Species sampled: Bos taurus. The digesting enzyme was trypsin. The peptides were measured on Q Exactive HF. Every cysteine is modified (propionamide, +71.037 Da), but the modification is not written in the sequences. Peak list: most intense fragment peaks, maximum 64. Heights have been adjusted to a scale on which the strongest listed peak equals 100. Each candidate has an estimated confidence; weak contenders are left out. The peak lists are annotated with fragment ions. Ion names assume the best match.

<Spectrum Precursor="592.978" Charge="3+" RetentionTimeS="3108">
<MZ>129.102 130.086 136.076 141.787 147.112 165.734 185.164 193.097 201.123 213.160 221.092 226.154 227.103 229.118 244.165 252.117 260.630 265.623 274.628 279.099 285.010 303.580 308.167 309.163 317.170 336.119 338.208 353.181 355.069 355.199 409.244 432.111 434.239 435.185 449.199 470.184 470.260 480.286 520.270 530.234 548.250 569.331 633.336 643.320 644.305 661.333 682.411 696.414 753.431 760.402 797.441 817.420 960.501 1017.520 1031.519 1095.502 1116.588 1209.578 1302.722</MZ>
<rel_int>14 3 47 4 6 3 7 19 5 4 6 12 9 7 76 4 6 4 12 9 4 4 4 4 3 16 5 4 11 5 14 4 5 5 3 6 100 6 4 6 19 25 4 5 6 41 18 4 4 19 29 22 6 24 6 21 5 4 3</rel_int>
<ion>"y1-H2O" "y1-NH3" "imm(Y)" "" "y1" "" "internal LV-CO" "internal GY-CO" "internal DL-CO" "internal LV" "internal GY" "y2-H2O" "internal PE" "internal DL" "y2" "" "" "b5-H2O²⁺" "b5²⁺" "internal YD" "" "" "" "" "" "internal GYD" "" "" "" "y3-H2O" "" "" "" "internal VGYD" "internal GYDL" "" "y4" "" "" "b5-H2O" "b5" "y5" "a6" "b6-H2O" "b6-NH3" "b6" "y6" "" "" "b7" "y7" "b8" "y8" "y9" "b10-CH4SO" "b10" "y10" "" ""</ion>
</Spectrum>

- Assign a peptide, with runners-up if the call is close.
  - KGM(+15.99)NTLVGYDLVPEPK | 0.99

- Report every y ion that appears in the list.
  y1, y2, y4, y5, y6, y7, y8, y9 and y10.